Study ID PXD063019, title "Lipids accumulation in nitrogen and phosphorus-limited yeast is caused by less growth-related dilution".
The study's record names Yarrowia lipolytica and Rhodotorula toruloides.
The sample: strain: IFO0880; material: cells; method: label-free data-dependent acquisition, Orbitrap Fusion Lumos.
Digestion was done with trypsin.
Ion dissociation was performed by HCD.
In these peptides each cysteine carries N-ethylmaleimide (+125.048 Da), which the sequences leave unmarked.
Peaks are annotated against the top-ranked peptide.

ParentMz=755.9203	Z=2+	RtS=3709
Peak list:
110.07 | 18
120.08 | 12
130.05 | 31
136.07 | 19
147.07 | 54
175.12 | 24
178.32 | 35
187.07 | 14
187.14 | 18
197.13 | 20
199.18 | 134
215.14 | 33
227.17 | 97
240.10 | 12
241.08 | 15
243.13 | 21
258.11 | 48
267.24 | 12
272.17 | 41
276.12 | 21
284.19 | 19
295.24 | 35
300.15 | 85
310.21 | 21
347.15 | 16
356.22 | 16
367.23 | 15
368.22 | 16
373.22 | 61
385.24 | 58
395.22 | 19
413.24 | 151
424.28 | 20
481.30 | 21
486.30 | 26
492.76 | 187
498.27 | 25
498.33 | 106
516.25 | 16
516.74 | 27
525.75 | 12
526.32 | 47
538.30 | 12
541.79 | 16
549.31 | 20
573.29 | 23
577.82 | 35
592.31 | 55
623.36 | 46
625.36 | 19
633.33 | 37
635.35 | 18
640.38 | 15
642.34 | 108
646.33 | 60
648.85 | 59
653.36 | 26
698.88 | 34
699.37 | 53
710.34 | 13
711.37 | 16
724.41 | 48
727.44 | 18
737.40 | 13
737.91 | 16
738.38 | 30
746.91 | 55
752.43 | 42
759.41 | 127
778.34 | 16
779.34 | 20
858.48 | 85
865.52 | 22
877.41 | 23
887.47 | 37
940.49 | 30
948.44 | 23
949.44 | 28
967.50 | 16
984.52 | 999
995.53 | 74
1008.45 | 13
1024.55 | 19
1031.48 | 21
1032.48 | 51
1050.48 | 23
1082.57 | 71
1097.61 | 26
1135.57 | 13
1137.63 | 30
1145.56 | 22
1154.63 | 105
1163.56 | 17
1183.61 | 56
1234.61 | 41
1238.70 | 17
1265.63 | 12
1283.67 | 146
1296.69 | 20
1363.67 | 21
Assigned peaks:
y1 175.12
y5 646.33
y6 759.41
y7 858.48
y8 995.53
y8(2+) 498.27
y9 1082.57
y9(2+) 541.79
y10 1183.61
y10(2+) 592.31
y11 1296.69
y11(2+) 648.85
y12(2+) 699.37
b2 215.14
b6 653.36
b7 752.43
b8 865.52
b2-H2O 197.13
b3-H2O 310.21
b6-H2O 635.35
a2 187.14
precursor-H2O(2+) 746.91
immonium H 110.07
Proposed peptide: ITLTSHVLSQQQR, probability 99%
Modifications: none; Theoretical neutral mass: 1509.8263 Da; Precursor error: -0.2 ppm; Cleavages seen: 9 of 12; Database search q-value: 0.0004; Observed mass: 1509.826 Da; Peptide ends: one end was not made by the enzyme; Order not shown by the fragments: S9-Q12
Probably mixed in: LLEGLPYTHITPR/2 at m/z 755.42, with b2 227.17, b3 356.22, y3 373.22, b4 413.24, y4 486.30, b5 526.32, y5 623.36, y6 724.41, y7 887.47, y8 984.52, b9 1024.55, y9 1097.61, b10 1137.63, y10 1154.63, y11 1283.67